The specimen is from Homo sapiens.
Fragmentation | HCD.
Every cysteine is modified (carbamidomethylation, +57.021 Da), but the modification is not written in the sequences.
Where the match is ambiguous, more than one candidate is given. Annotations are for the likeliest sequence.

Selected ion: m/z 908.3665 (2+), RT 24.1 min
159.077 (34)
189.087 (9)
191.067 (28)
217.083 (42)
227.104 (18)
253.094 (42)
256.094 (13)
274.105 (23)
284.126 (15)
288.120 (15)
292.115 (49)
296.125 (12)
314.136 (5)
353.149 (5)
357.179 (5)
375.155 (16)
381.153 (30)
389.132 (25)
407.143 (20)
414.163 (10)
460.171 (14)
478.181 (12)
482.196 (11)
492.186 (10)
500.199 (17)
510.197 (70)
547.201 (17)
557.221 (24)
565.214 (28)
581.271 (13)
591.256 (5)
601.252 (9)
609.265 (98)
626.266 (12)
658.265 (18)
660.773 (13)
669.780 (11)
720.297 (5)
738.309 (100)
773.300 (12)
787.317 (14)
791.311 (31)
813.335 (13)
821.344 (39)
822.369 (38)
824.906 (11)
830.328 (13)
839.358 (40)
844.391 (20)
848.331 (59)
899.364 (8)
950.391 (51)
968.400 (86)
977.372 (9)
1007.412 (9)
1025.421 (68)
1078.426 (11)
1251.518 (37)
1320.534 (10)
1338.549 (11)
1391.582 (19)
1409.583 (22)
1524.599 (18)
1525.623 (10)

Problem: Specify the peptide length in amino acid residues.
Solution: 17 residues in total.

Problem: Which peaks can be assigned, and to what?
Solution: 191.067 is y2 +GD, 292.115 is y3 +T, 407.143 is y4 +D, 478.181 is y5 +A, 565.214 is y6 +S, 791.311 is y8 +PE, 848.331 is y9 +G, 977.372 is y10 +E, 1078.426 is y11 +T, 253.094 is b2 +DH, 381.153 is b3 +Q, 510.197 is b4 +E, 609.265 is b5 +V, 738.309 is b6 +E, 839.358 is b7 +T, 968.400 is b8 +E, 1025.421 is b9 +G, 1251.518 is b11 +PE, 626.266 is b11++, 1338.549 is b12 +S, 669.780 is b12++, 1409.583 is b13 +A, 813.335 is b15++ +DT, 274.105 is y3-H2O, 389.132 is y4-H2O, 460.171 is y5-H2O, 547.201 is y6-H2O, 773.300 is y8-H2O, 830.328 is y9-H2O, 492.186 is b4-H2O, 591.256 is b5-H2O, 720.297 is b6-H2O, 821.344 is b7-H2O, 950.391 is b8-H2O, 1007.412 is b9-H2O, 1320.534 is b12-H2O, 660.773 is b12-H2O++, 1391.582 is b13-H2O, 581.271 is a5, 899.364 is precursor-H2O++, 159.077 is internal-SA, 189.087 is internal-ES-CO, 217.083 is internal-ES, 227.104 is internal-PE, 284.126 is internal-EGP, 288.120 is internal-TEG, 296.125 is internal-PES-H2O, 314.136 is internal-PES, 357.179 is internal-QEV, 375.155 is internal-SADT, 500.199 is internal-PESAD, 601.252 is internal-PESADT

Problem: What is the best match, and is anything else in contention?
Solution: DHQEVETEGPESADTGD
Posterior probability: 99%

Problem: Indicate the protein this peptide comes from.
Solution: Torsin-1A-interacting protein 2 (TOR1AIP2, Q8NFQ8), residues 52 to 68.

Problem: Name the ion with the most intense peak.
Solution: The peak at m/z 738.309 is assigned to b6, which represents the first 6 residues (DHQEVE), charge 1+.